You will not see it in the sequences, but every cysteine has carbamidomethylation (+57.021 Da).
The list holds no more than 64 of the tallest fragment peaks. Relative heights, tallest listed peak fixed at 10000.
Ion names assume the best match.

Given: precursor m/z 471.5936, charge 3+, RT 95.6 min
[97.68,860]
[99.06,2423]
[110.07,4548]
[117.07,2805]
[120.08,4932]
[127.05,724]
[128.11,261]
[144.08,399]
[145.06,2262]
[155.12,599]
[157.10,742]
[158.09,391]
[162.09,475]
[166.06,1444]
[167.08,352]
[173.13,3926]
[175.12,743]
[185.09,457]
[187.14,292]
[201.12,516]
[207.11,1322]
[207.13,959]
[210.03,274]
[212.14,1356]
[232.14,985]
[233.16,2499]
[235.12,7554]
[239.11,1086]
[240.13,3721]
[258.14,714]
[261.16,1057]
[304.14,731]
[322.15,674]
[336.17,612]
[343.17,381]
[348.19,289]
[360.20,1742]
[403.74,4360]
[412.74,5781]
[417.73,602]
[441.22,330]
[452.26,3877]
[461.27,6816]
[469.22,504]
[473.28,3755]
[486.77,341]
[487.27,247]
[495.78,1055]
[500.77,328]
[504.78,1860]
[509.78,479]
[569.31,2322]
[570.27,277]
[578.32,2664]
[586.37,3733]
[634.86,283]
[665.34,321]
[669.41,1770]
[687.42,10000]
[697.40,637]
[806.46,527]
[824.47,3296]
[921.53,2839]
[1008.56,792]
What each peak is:
| m/z | ion |
|---|---|
| 110.07 | imm. H |
| 117.07 | a2 |
| 120.08 | imm. F |
| 127.05 | b2-H2O |
| 145.06 | b2 |
| 157.10 | internal-SP-CO |
| 158.09 | y1-NH3 |
| 167.08 | internal-SP-H2O |
| 173.13 | internal-SI-CO |
| 175.12 | y1 |
| 185.09 | internal-SP |
| 201.12 | internal-SI |
| 207.13 | internal-PH-CO |
| 232.14 | y2 |
| 233.16 | internal-IF-CO |
| 235.12 | internal-PH |
| 239.11 | internal-HT |
| 240.13 | b3-H2O |
| 258.14 | b3 |
| 261.16 | internal-IF |
| 304.14 | internal-SPH-H2O |
| 322.15 | internal-SPH |
| 336.17 | internal-PHT |
| 343.17 | y3-NH3 |
| 348.19 | internal-SIF |
| 360.20 | y3 |
| 403.74 | y7-H2O++ |
| 412.74 | y7++ |
| 452.26 | y8-H2O++ |
| 461.27 | y8++ |
| 469.22 | internal-FSPH |
| 473.28 | y4 |
| 495.78 | y9-H2O++ |
| 504.78 | y9++ |
| 569.31 | y10-H2O++ |
| 578.32 | y10++ |
| 586.37 | y5 |
| 634.86 | y11++ |
| 669.41 | y6-H2O |
| 687.42 | y6 |
| 806.46 | y7-H2O |
| 824.47 | y7 |
| 921.53 | y8 |
| 1008.56 | y9 |
Assignment: GSIFSPHTILQGR (99%)
Modified residues: none; Molecular formula: C63H101N19O18; Monoisotopic mass: 1411.7572 Da; Protein match: Uncharacterized protein (LtaPh_0302100, A0A640K950); Protein's organism: Leishmania tarentolae; Residues whose order the peaks leave open: G1-S2

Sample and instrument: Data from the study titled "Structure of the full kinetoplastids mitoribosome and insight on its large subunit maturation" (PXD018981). Species listed for the study: Leishmania tarentolae and Trypanosoma cruzi cruzi. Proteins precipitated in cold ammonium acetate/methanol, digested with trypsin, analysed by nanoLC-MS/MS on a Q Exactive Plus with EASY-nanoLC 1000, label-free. Cleaved with trypsin. The spectra were recorded with HCD fragmentation.